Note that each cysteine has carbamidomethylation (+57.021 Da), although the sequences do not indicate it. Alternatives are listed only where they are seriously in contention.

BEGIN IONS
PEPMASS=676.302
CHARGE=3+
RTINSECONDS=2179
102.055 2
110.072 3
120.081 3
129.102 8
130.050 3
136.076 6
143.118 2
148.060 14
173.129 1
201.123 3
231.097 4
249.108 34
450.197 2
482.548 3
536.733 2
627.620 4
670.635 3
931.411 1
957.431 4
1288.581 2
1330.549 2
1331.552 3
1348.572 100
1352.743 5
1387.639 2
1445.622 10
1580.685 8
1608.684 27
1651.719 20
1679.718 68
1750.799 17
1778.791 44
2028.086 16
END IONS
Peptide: FEDRRPSANCDPYAVTE
Confidence: high
Runners-up: none
Mods: only the fixed ones | Formula: C85H127N25O31S | Intensity explained: 87% | Cleavages seen: 6 of 16 | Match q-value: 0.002 | Observed mass: 2025.884 Da | Order taken from the database: F1-D11
Ion assignments:
102.055,imm(E)
120.081,imm(F)
130.050,y1-H2O+
136.076,imm(Y)
148.060,y1+
173.129,int. VT-CO
201.123,int. VT
231.097,y2-H2O+
249.108,y2+
931.411,b16-H2O++
1330.549,b11-H2O+
1331.552,b11-NH3+
1348.572,b11+
1445.622,b12+
1580.685,a13+
1608.684,b13+
1651.719,a14+
1679.718,b14+
1750.799,a15+
1778.791,b15+

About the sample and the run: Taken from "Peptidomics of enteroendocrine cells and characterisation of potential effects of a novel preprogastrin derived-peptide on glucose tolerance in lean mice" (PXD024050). The biological source of the sample is Mus musculus. The analysis was done without digesting the sample with a protease. Instrument for these spectra: Q Exactive.